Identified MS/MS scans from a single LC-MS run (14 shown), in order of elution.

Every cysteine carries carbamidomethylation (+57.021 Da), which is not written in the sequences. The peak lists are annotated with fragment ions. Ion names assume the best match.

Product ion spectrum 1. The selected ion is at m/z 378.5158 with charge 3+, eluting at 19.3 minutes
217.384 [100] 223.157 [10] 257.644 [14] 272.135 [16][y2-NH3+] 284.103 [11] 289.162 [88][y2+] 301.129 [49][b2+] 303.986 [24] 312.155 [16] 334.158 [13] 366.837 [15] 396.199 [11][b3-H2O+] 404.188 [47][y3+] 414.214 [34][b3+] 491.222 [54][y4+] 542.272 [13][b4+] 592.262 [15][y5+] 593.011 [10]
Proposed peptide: YHLQTSDNR (0.99)
Molecular formula: C47H72N16O17
Calculated monoisotopic mass: 1132.5261 Da
Precursor mass error: -0.5 ppm
Intensity explained: 61%
Cleavages seen: 6 of 8
From protein: Fascin (fscn1a, Q08C47)
Taxon: Danio rerio

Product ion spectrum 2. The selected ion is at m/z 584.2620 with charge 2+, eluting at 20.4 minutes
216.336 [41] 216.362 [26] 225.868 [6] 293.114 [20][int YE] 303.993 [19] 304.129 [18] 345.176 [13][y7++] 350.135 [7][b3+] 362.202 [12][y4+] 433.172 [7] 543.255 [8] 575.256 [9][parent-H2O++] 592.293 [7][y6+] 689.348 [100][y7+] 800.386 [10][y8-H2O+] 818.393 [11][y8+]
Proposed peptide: EGYEPTEGASK (0.90)
Molecular formula: C49H74N12O21
Calculated monoisotopic mass: 1166.5091 Da
Precursor mass error: +0.3 ppm
Intensity explained: 60%
Cleavages seen: 4 of 10
From protein: Cytochrome c oxidase assembly factor 6 (coa6, B8A5J2)
Taxon: Danio rerio

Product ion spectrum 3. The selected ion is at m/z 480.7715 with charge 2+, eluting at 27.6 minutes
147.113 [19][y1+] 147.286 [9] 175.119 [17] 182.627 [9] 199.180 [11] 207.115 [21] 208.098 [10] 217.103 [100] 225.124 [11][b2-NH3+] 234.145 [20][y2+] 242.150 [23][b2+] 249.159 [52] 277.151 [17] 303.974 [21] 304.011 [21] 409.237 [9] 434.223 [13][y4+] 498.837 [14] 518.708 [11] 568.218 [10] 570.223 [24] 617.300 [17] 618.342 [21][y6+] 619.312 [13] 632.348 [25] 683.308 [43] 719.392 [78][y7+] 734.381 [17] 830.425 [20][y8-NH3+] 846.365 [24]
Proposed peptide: LQTALAESK (0.99)
Molecular formula: C41H73N11O15
Calculated monoisotopic mass: 959.5288 Da
Precursor mass error: -0.3 ppm
Intensity explained: 29%
Cleavages seen: 5 of 8
From protein: Synaptosomal-associated protein 29 isoform X1 (snap29, A0AC58G757)
Taxon: Danio rerio

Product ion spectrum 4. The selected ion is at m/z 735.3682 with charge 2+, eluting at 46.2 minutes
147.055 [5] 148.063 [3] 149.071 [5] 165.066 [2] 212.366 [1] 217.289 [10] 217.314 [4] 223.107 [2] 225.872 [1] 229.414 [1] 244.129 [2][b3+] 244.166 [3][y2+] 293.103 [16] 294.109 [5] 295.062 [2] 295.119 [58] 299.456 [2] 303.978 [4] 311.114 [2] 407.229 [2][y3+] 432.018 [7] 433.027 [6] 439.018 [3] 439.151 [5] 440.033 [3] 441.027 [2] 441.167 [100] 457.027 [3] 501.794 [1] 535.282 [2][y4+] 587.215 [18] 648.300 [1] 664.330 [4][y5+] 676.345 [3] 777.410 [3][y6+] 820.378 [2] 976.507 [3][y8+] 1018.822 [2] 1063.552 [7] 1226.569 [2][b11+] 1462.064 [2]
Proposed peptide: VGSYSAQLEQYPK (0.90)
Molecular formula: C66H100N16O22
Calculated monoisotopic mass: 1468.7198 Da
Precursor mass error: +1.4 ppm
Intensity explained: 7%
Cleavages seen: 7 of 12
From protein: Zgc:112161 (napba, Q502J1)
Taxon: Danio rerio

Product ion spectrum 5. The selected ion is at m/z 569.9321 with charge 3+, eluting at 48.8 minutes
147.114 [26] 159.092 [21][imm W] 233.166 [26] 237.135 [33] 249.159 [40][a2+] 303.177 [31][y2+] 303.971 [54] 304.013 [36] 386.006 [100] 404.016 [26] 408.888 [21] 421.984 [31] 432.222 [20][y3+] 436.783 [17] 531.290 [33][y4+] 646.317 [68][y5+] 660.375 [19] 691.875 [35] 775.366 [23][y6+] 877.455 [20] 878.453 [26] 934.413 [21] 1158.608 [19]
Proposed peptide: YIVHSM(ox)WEDVEQR (0.90)
Molecular formula: C75H110N20O24S
Calculated monoisotopic mass: 1706.7723 Da
Precursor mass error: +1.3 ppm
Intensity explained: 32%
Cleavages seen: 5 of 12
From protein: Ubiquinol-cytochrome-c reductase complex assembly factor 1 (uqcc1, Q08CE4)
Taxon: Danio rerio

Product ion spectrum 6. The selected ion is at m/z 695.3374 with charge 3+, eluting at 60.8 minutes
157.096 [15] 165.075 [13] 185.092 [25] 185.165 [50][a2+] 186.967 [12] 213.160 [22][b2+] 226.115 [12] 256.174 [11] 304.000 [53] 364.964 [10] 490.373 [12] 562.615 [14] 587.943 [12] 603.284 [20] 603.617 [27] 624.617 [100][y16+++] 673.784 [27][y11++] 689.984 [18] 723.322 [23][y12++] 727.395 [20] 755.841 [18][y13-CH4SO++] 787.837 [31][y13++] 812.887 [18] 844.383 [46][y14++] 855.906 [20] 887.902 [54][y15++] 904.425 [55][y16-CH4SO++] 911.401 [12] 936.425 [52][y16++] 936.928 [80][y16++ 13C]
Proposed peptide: VLPSLEVTM(ox)GYERDESSR (0.90)
Molecular formula: C87H142N24O33S
Calculated monoisotopic mass: 2082.9892 Da
Precursor mass error: +0.6 ppm
Intensity explained: 63%
Cleavages seen: 6 of 17
From protein: ES1 protein, mitochondrial (es1, Q90257)
Taxon: Danio rerio

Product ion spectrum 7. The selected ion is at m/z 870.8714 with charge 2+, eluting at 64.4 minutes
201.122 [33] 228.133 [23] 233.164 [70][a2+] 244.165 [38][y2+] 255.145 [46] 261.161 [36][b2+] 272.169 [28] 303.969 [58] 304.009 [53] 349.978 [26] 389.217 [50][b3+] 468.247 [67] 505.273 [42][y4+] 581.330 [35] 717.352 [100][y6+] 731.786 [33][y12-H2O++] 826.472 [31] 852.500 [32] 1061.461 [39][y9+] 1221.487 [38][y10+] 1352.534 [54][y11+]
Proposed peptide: FLQMCNDDPDFNPK (0.99)
Molecular formula: C75H109N19O25S2
Calculated monoisotopic mass: 1739.7283 Da
Precursor mass error: -0.1 ppm
Intensity explained: 54%
Cleavages seen: 7 of 13
From protein: 2-oxoglutarate dehydrogenase complex component E1 (ogdha, A0A8M2BJT5)
Taxon: Danio rerio

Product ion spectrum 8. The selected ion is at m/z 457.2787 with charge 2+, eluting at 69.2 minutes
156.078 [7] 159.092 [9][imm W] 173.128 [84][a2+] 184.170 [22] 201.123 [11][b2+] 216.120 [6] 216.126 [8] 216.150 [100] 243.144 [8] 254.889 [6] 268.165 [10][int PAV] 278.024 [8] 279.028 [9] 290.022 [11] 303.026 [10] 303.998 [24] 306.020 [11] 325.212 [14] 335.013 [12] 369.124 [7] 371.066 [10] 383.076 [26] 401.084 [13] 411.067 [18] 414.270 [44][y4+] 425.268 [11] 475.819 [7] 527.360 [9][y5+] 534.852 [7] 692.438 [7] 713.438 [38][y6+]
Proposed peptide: TVWLPAVK (0.90)
Molecular formula: C45H72N10O10
Calculated monoisotopic mass: 912.5433 Da
Precursor mass error: -0.5 ppm
Intensity explained: 36%
Cleavages seen: 3 of 7
From protein: AP complex subunit beta (ap2b1, Q6NYJ9)
Taxon: Danio rerio

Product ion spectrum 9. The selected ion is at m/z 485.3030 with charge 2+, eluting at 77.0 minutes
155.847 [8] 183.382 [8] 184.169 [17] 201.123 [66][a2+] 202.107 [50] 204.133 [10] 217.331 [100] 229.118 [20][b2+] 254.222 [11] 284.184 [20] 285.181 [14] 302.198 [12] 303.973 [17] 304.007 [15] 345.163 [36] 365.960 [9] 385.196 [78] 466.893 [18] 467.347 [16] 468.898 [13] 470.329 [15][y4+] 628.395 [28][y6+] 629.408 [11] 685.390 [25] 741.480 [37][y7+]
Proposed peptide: DLLASPLIK (0.90)
Molecular formula: C45H80N10O13
Calculated monoisotopic mass: 968.5906 Da
Precursor mass error: +0.8 ppm
Intensity explained: 25%
Cleavages seen: 3 of 8
From protein: Oxidation resistance protein 1 (oxr1b, I3ISS4)
Taxon: Danio rerio

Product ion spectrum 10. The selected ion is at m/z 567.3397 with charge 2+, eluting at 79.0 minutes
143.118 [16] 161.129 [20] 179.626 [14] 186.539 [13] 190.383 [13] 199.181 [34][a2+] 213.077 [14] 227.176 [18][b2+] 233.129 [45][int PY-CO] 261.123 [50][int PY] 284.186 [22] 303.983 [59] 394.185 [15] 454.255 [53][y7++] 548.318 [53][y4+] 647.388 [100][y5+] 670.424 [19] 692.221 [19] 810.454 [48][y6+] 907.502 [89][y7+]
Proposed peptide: ILPYVYPIR (0.99)
Molecular formula: C57H88N12O12
Calculated monoisotopic mass: 1132.6645 Da
Precursor mass error: +0.3 ppm
Intensity explained: 69%
Cleavages seen: 4 of 8
From protein: Arachidonate--CoA ligase (slc27a4, Q567D7)
Taxon: Danio rerio

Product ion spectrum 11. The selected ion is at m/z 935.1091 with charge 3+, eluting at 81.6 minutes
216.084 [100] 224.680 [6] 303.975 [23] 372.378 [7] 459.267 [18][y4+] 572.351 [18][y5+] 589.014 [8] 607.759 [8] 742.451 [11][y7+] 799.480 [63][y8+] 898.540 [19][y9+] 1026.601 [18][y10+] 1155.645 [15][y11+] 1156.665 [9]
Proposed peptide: VTDDARENEM(ox)DENLEQVGGIIGNLR (0.90)
Molecular formula: C113H187N35O46S
Calculated monoisotopic mass: 2802.3090 Da
Precursor mass error: -1.3 ppm
Intensity explained: 50%
Cleavages seen: 7 of 24
From protein: Synaptosomal-associated protein 25-A (snap25a, Q5TZ66)
Taxon: Danio rerio

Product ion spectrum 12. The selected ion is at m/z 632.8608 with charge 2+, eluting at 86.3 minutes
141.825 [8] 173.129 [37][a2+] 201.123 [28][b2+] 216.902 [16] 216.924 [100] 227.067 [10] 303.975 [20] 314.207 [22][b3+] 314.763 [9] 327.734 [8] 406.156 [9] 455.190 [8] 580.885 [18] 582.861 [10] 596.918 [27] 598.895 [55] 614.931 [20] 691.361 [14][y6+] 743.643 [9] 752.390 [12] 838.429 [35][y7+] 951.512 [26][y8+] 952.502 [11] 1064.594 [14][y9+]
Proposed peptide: SLLLFTNVTEK (0.90)
Molecular formula: C58H97N13O18
Calculated monoisotopic mass: 1263.7075 Da
Precursor mass error: -0.3 ppm
Intensity explained: 33%
Cleavages seen: 4 of 10
From protein: IgLON family member 5 precursor (iglon5, A4JYK9)
Taxon: Danio rerio

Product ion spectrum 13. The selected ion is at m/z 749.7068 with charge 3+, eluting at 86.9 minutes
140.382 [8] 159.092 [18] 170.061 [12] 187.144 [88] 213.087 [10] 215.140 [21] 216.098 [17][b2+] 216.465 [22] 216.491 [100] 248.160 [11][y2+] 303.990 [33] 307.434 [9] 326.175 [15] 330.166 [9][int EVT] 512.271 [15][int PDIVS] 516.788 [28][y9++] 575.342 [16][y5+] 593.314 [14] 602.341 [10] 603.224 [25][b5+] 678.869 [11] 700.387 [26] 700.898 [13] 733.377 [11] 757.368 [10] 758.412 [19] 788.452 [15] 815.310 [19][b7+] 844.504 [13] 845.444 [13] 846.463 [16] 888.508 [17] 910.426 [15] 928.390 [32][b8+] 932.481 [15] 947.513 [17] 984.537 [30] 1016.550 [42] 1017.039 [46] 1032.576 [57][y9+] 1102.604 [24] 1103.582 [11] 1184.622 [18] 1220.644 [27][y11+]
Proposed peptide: SQEEEPDIVSTPNFVVEVTK (0.90)
Molecular formula: C98H155N23O37
Calculated monoisotopic mass: 2246.0954 Da
Precursor mass error: +1.4 ppm
Intensity explained: 26%
Cleavages seen: 8 of 19
From protein: Complement component 1 Q subcomponent-binding protein, mitochondrial (c1qbp, F1R3F7)
Taxon: Danio rerio

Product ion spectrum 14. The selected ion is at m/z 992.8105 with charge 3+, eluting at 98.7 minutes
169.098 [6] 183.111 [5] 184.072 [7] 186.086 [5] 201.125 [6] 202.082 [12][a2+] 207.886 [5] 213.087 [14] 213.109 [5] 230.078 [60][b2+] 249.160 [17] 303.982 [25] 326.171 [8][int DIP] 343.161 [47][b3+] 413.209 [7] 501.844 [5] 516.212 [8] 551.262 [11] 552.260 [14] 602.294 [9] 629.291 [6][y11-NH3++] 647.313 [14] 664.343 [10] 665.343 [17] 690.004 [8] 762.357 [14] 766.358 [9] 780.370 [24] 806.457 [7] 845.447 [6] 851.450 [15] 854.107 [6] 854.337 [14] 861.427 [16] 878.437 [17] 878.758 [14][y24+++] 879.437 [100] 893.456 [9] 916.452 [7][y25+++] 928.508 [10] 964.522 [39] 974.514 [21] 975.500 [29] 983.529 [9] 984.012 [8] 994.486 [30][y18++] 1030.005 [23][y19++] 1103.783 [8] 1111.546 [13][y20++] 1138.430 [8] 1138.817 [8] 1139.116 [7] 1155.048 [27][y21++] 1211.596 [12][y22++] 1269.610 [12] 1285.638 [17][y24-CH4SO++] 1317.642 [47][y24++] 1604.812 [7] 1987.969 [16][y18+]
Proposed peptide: NDIPDISYAPSSILESLETHM(ox)NSLEGK (0.90)
Molecular formula: C127H202N32O48S
Calculated monoisotopic mass: 2975.4070 Da
Precursor mass error: +0.9 ppm
Intensity explained: 36%
Cleavages seen: 7 of 26

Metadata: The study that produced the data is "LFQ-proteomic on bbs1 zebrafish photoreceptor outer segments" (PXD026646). Species of origin: Danio rerio. The protease here was trypsin. The peptide ions were fragmented by HCD; the mass spectrometer was Q Exactive HF.